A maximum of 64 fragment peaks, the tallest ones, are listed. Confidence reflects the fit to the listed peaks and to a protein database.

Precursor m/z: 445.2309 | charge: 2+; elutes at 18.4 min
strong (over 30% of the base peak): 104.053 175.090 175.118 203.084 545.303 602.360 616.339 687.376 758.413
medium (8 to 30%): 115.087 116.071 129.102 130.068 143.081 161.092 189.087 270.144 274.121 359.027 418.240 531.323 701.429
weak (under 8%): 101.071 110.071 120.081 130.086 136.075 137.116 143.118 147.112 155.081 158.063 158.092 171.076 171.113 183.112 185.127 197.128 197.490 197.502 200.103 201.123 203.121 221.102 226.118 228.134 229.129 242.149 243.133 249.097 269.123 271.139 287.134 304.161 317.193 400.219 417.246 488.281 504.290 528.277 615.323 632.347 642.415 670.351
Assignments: 175.118: y1; 304.161: y2; 417.246: y3; 488.281: y4; 545.303: y5; 616.339: y6; 687.376: y7; 758.413: y8; 203.084: b2; 274.121: b3; 158.092: y1-NH3; 287.134: y2-NH3; 400.219: y3-NH3; 528.277: y5-NH3; 670.351: y7-NH3; 175.090: a2; 115.087: internal-AA-CO; 143.081: internal-AA; 185.127: internal-AL; 200.103: internal-AAG; 242.149: internal-GAL; 243.133: internal-LE; 271.139: internal-AAAG; 104.053: immonium M
Rank 1: MAAAGALER (confidence 0.99)
Formula: C36H64N12O12S; Precursor error: -1.7 ppm; Intensity explained: 63%; Protein match: Nuclear pore complex protein Nup160 (NUP160, Q12769); Neutral mass: 888.447 Da; Order not fixed by the main ion series: none

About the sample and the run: Sample from Homo sapiens. Conditions of this sample: strain: HEK293; material: cells; extract: total proteome; method: SILAC labelling; fraction: 01. Protein cleavage by trypsin. The spectra were recorded with HCD fragmentation.